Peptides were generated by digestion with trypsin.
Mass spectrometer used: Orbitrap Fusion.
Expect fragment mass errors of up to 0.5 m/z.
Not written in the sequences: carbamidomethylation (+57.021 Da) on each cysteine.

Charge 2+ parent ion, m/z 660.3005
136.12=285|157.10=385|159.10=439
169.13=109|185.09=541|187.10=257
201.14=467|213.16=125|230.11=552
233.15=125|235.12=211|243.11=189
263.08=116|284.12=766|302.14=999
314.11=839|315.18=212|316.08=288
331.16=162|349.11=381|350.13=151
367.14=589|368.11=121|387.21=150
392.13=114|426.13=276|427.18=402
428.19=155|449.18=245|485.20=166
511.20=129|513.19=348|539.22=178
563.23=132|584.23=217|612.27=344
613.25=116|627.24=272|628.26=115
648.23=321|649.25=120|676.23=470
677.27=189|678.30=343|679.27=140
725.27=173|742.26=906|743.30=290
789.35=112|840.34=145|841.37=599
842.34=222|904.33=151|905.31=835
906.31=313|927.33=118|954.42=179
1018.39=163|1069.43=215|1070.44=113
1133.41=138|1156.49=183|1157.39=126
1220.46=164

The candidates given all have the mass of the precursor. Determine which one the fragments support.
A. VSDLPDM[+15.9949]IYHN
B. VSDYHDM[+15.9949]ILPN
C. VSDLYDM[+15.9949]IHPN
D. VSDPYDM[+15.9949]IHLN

Best fit: C

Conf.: almost certain, 99%
Marked peaks: 136.12: imm. Y | 159.10: a2 | 169.13: b2-H2O | 187.10: b2 | 230.11: y2 | 284.12: b3-H2O | 302.14: b3 | 314.11: y5^2 | 349.11: y3-H2O | 367.14: y3 | 368.11: y3 isotope | 387.21: a4 | 627.24: y5 | 628.26: y5 isotope | 725.27: y6-NH3 | 742.26: y6 | 743.30: y6 isotope | 840.34: b7 | 905.31: y7 | 906.31: y7 isotope | 1018.39: y8 | 1133.41: y9 | 1220.46: y10